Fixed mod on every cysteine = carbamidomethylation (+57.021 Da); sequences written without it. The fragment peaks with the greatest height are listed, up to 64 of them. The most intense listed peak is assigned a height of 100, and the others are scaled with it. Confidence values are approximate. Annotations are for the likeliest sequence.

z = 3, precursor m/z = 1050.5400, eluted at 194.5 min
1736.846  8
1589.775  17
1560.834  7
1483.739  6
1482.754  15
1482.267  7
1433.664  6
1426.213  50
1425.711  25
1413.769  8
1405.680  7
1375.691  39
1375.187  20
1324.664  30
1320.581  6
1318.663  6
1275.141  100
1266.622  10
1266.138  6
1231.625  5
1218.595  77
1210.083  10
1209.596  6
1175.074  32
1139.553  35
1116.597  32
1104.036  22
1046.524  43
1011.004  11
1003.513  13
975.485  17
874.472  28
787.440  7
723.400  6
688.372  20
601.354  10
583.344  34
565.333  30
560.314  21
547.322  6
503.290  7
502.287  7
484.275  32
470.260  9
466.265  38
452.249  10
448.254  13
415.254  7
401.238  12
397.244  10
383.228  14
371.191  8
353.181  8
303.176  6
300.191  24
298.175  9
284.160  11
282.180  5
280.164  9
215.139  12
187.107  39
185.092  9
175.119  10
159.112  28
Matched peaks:
175.12  y1 +R
303.18  y2 +Q
503.29  y4 +SI
560.31  y5 +G
688.37  y6 +Q
787.44  y7 +V
874.47  y8 +S
1003.51  y9 +E
1116.60  y10 +L
1231.63  y11 +D
1318.66  y12 +S
1405.68  y13 +S
1589.78  y15 +PS
1736.85  y16 +F
975.49  y18++ +GR
1011.00  y19++ +A
1046.52  y20++ +A
1104.04  y21++ +D
1139.55  y22++ +A
1175.07  y23++ +A
1275.14  y25++ +VT
1324.66  y26++ +V
1375.19  y27++ +T
1425.71  y28++ +T
187.11  b2 +SV
300.19  b3 +I
401.24  b4 +T
502.29  b5 +T
601.35  b6 +V
1413.77  b15
1560.83  b16 +F
1266.62  y25-NH3++
282.18  b3-H2O
383.23  b4-H2O
484.28  b5-H2O
583.34  b6-H2O
159.11  a2
185.09  int(PS)
215.14  int(IT)
415.25  int(VITT)
1375.69  y27++ iso1
1426.21  y28++ iso1
Suggested sequence: SVITTVVTAADAAGRFPSSSDLESVQGSIQR
Probability: 0.99
Mods: none | Explained intensity: 74% | Bonds covered: 25 of 30 | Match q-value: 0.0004 | Neutral mass: 3148.598 Da

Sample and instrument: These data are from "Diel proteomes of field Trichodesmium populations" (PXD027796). The digestion used trypsin. What were the spectra measured on? Q Exactive HF.